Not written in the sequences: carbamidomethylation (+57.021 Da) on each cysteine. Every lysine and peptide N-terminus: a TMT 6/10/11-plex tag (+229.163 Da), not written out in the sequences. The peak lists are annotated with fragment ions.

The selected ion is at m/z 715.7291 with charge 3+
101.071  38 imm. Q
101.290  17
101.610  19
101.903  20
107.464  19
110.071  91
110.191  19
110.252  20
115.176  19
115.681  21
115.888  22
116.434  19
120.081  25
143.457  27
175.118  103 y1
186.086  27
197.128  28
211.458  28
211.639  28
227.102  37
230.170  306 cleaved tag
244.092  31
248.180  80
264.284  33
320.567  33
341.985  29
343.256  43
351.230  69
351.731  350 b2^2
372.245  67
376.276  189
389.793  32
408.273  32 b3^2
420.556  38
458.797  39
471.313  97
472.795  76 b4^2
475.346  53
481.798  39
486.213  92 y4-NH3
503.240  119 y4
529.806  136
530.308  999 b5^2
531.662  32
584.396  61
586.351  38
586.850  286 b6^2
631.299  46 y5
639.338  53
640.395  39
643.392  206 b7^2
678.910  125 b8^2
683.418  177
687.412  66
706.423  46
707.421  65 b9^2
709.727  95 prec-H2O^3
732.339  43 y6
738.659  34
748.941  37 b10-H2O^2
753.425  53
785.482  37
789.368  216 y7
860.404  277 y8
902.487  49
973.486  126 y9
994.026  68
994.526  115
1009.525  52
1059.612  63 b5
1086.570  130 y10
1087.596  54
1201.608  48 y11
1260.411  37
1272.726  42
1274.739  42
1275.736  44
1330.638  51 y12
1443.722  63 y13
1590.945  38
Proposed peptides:
1) KDIEDILAGTQPACR | 99%
Chemical formula: C86[13C]8H159N23[15N]2O29S
Calculated monoisotopic mass: 2144.1665 Da
Bond coverage: 11 of 14
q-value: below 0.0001
From protein: EF-hand domain-containing protein (MICU2, A0ABI7Z4X9)
Position in protein: 129-143
Order not fixed by the main ion series: K1-D2, P12-C14

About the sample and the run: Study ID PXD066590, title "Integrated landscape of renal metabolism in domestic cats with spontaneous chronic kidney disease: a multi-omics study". Taxonomy: Felis catus. Protease: trypsin. MS used: Orbitrap Fusion Lumos.